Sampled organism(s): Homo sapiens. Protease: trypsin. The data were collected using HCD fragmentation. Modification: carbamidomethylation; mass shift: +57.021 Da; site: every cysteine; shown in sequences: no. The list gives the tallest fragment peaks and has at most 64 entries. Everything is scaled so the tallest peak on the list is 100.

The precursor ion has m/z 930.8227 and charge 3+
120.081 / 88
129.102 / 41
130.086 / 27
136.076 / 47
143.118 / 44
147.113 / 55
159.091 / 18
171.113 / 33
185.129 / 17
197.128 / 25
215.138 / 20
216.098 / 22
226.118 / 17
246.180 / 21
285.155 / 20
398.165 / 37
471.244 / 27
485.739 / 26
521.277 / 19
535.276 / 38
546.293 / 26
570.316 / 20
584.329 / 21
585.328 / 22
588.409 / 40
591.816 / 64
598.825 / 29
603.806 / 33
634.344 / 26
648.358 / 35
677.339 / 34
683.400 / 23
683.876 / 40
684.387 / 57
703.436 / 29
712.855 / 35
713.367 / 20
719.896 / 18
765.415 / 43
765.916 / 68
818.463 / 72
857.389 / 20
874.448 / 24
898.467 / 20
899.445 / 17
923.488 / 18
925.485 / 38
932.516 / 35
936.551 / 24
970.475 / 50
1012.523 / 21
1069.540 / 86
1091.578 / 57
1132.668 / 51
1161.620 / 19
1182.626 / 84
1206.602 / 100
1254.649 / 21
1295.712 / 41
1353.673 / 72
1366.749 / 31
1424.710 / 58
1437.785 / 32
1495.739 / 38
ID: VANGQYSHLVLLAAFDCIDDTKLVK
Confidence: 99%
Modified residues: only the fixed ones; Residues the ladder does not order: V1-A2, G4-H8, C17-I18, T21-L23
Interpreted peaks: Imm-F = 120.081 | y1-H2O = 129.102 | y1-NH3 = 130.086 | Imm-Y = 136.076 | a2 = 143.118 | y1 = 147.113 | b2 = 171.113 | internal LA = 185.129 | y2 = 246.180 | b3 = 285.155 | b9++ = 485.739 | b10++ = 535.276 | y9++ = 546.293 | y5 = 588.409 | b11++ = 591.816 | y10++ = 603.806 | b12++ = 648.358 | y11++ = 677.339 | b13++ = 683.876 | y6 = 703.436 | y12++ = 712.855 | y7 = 818.463 | b8 = 857.389 | b9 = 970.475 | b10 = 1069.540 | y9 = 1091.578 | b11 = 1182.626 | y10 = 1206.602 | b12 = 1295.712 | y11 = 1353.673 | b13 = 1366.749 | y12 = 1424.710 | b14 = 1437.785 | y13 = 1495.739